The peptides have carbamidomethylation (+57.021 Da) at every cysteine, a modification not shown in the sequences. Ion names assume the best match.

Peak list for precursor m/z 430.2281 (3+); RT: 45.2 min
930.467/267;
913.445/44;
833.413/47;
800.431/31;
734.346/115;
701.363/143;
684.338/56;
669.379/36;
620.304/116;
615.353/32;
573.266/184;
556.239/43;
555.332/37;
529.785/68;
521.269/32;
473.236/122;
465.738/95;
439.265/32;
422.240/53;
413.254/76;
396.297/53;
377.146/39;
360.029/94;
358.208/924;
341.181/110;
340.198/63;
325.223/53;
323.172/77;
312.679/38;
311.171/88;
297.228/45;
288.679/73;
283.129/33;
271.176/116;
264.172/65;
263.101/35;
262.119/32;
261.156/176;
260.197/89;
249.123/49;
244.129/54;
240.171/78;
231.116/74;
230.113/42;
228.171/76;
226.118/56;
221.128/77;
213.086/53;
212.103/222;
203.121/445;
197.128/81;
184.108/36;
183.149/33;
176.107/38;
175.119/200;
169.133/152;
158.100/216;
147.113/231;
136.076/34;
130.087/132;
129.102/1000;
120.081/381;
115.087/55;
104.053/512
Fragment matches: y1 = 147.113, y2 = 261.156, y3 = 358.208, y4 = 473.236, y5 = 620.304, y6 = 734.346, y7 = 833.413, y8 = 930.467, y8^2+ = 465.738, y9^2+ = 529.785, b2 = 231.116, b5 = 555.332, b6 = 669.379, y1-H2O = 129.102, y1-NH3 = 130.087, y2-NH3 = 244.129, y3-H2O = 340.198, y3-NH3 = 341.181, y9-NH3^2+ = 521.269, a2 = 203.121, int PV-CO = 169.133, int PN-CO = 184.108, int PV = 197.128, int PN = 212.103, int DP = 213.086, int VK = 228.171, int NF = 262.119, int FD = 263.101, int PVN = 311.171, int VKP = 325.223, int NFD = 377.146, int KPVN = 439.265, int PVNFD = 573.266, immonium M = 104.053, immonium F = 120.081
Sequence: MVKPVNFDPNK
Probability: 99%
Mods: none; Chemical formula: C58H93N15O16S; Monoisotopic mass: 1287.6645 Da; Precursor mass error: -1.6 ppm; Matched intensity: 75%; Bonds covered: 9 of 10; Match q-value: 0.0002; Species: Segatella baroniae; Measured neutral mass: 1287.662 Da

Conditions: The biological material was derived from Segatella baroniae B14. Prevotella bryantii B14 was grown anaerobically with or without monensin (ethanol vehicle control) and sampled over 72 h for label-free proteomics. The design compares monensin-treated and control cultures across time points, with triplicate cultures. The sample: strain: B14; material: cells; medium: M2-B. The peptides come from proteins digested with trypsin. Run on Q Exactive HF, fragmented with HCD.